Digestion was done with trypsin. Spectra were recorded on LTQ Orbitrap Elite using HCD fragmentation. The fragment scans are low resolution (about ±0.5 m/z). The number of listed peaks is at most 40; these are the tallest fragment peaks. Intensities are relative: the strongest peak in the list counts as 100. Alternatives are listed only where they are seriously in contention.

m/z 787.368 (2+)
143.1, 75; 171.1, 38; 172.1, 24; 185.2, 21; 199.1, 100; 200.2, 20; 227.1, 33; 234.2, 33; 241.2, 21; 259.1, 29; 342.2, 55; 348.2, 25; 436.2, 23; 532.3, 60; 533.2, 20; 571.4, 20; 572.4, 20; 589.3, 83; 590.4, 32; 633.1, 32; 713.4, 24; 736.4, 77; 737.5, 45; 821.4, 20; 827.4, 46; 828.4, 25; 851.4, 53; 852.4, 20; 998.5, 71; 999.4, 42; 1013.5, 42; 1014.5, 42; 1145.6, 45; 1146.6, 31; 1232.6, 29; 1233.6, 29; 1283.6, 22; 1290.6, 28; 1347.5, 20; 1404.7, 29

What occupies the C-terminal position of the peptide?
It is lysine (K).

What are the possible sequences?
AVNGSFFDFGPSGSGK (0.99)

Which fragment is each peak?
y7 (589.3) | y8 (736.4) | a2 (143.1) | y10 (998.5) | y6 (532.3) | b4 (342.2) | y9 (851.4) | y8+i (737.5) | y11 (1145.6) | y10+i (999.4) | b2 (171.1) | y7+i (590.4) | y11+i (1146.6) | y12 (1232.6) | y4 (348.2) | b13 (1283.6) | y9+i (852.4) | y6+i (533.2) | b8-NH3 (821.4)